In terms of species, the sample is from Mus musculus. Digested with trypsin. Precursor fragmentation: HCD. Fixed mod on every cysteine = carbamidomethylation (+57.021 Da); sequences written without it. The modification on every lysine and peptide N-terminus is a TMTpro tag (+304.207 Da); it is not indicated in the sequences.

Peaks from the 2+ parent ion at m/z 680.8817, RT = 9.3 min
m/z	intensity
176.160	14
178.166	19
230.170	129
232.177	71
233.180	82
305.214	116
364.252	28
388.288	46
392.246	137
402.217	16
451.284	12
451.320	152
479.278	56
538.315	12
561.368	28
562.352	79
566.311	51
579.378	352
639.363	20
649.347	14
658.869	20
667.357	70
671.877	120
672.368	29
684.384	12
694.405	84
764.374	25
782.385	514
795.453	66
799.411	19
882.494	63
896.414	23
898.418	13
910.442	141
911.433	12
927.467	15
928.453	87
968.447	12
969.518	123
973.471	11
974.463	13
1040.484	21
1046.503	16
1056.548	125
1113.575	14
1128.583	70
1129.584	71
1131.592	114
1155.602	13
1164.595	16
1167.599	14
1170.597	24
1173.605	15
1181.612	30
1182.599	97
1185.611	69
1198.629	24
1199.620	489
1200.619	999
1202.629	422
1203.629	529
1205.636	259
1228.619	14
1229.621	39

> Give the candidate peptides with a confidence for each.
SSSTDQK - 0.99

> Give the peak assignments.
305.21 cleaved tag | 364.25 a1 | 392.25 b1 | 451.28 a2 | 451.32 y1 | 479.28 b2 | 538.32 a3 | 561.37 y2-H2O | 562.35 y2-NH3 | 566.31 b3 | 579.38 y2 | 639.36 a4 | 649.35 b4-H2O | 667.36 b4 | 671.88 prec-H2O^2 | 672.37 prec-NH3^2 | 694.41 y3 | 764.37 b5-H2O | 782.39 b5 | 795.45 y4 | 910.44 b6 | 969.52 y6